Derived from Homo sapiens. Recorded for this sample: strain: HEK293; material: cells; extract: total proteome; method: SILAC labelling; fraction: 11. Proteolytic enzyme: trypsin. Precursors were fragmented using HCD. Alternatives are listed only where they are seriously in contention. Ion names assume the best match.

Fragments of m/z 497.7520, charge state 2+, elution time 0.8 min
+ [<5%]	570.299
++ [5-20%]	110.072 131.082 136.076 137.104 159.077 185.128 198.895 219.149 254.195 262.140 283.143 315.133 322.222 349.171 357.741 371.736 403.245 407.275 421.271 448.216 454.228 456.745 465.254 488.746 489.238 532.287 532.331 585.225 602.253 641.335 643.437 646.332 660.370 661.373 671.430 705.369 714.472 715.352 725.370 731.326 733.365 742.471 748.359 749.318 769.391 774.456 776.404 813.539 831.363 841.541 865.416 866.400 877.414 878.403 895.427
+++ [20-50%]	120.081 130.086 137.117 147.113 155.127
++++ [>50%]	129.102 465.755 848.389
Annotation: y1 (147.113) | y2 (262.140) | y3 (349.171) | y6 (748.359) | y7 (895.427) | y7++ (448.216) | b3 (403.245) | b4 (532.287) | b5 (646.332) | b6 (733.365) | b7 (848.389) | y1-H2O (129.102) | y1-NH3 (130.086) | y6-NH3 (731.326) | y7-H2O (877.414) | y7-NH3 (878.403) | b6-H2O (715.352) | b7-NH3 (831.363) | a2 (219.149) | a6 (705.369) | prec-H2O++ (488.746) | prec-NH3++ (489.238) | imm F (120.081)
Ranked matches:
* VFRENSDK [0.99]
Mods: none
Monoisotopic mass: 993.4880 Da
Mass error: +1.5 ppm
Bond coverage: 7 of 7
Source protein: WD repeat-containing protein 82 (WDR82, Q6UXN9)
Position in protein: 16-23
Protein's organism: Homo sapiens
Order not shown by the fragments: none